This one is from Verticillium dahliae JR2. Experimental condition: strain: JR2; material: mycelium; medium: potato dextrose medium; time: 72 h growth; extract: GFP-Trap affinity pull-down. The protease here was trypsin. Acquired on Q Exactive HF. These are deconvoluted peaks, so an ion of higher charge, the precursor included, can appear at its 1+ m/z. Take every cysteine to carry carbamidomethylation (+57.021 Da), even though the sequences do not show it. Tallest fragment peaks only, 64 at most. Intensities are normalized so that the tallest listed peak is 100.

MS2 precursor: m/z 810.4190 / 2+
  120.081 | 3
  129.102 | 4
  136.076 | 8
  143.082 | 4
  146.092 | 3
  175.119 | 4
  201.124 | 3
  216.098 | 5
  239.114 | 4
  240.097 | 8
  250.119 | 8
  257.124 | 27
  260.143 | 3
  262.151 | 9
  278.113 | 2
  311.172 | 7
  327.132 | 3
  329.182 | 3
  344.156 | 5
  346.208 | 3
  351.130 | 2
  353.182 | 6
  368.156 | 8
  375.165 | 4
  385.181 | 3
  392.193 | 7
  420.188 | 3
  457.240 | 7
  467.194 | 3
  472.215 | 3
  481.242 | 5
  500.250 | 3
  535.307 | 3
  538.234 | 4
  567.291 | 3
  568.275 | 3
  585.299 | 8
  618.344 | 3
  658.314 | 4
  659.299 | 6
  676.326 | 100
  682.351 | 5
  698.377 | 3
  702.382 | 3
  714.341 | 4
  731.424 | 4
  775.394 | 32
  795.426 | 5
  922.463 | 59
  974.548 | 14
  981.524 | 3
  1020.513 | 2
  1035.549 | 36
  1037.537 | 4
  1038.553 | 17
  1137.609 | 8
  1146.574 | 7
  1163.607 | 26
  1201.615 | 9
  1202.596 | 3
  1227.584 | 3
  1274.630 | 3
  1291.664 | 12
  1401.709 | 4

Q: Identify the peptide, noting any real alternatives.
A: LSQQQLFVPTSESR (prob. 99%)

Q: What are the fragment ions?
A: 175.119 -> y1, 262.151 -> y2, 676.326 -> y6, 775.394 -> y7, 922.463 -> y8, 1035.549 -> y9, 1163.607 -> y10, 1291.664 -> y11, 201.124 -> b2, 329.182 -> b3, 457.240 -> b4, 585.299 -> b5, 698.377 -> b6, 658.314 -> y6-H2O, 659.299 -> y6-NH3, 1146.574 -> y10-NH3, 1274.630 -> y11-NH3, 1401.709 -> y12-H2O, 311.172 -> b3-H2O, 567.291 -> b5-H2O, 568.275 -> b5-NH3, 216.098 -> internal SQ, 257.124 -> internal QQ, 344.156 -> internal SQQ, 385.181 -> internal QQQ, 472.215 -> internal SQQQ, 120.081 -> Imm-F